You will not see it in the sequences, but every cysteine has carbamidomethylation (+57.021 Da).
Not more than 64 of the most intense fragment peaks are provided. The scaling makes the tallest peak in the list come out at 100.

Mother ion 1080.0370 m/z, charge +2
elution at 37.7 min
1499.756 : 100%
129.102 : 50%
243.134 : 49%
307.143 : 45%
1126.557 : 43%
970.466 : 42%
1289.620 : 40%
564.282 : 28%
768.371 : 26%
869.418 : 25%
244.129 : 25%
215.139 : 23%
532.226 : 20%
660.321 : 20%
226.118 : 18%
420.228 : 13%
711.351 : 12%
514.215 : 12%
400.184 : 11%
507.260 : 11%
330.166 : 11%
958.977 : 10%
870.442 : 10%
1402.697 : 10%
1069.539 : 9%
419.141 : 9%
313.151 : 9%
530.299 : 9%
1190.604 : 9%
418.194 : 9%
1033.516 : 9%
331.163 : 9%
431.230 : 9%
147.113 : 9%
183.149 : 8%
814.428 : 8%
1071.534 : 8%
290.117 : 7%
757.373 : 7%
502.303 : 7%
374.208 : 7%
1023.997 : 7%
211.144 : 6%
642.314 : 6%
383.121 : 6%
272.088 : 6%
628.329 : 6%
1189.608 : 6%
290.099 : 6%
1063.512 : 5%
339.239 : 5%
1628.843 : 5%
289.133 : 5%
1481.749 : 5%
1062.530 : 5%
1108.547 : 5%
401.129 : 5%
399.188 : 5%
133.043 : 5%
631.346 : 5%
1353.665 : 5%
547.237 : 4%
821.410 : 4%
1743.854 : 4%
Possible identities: {"IESSDKPIYGVTTGFGSLCK": "very high, 99%"}
Mass error: -1.0 ppm | Explained intensity: 89% | Bonds covered: 17 of 19 | Neutral mass: 2158.059 Da | Order taken from the database: I1-E2, S4-D5
Identified fragments:
y1-H2O: 129.102
Imm-C(cam): 133.043
y1: 147.113
int PI-CO: 183.149
int PI: 211.144
a2: 215.139
b2: 243.134
int DK: 244.129
int SSD-H2O: 272.088
y2-H2O: 289.133
int SSD: 290.099
y2-NH3: 290.117
y2: 307.143
int SDK-H2O: 313.151
b3: 330.166
int SDK: 331.163
int KPI: 339.239
int PIY: 374.208
b4-H2O: 399.188
int SSDK: 418.194
int ESSD: 419.141
y3: 420.228
int PIYG: 431.230
int KPIY: 502.303
y4: 507.260
b5-H2O: 514.215
int PIYGV: 530.299
b5: 532.226
y5: 564.282
int PIYGVT: 631.346
b6-H2O: 642.314
b6: 660.321
y6: 711.351
b7: 757.373
y7: 768.371
y15++: 814.428
y8: 869.418
y18++: 958.977
y9: 970.466
b9: 1033.516
y10: 1069.539
precursor-NH3++: 1071.534
y11-H2O: 1108.547
y11: 1126.557
b11: 1189.608
y12: 1289.620
y13: 1402.697
y14-H2O: 1481.749
y14: 1499.756

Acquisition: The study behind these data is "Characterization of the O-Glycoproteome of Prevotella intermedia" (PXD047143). Sample: Prevotella intermedia ATCC 25611 = DSM 20706. The sample: strain: ATCC 25611. Proteins were subjected to digestion with trypsin. The measurements were made on Orbitrap Fusion Lumos.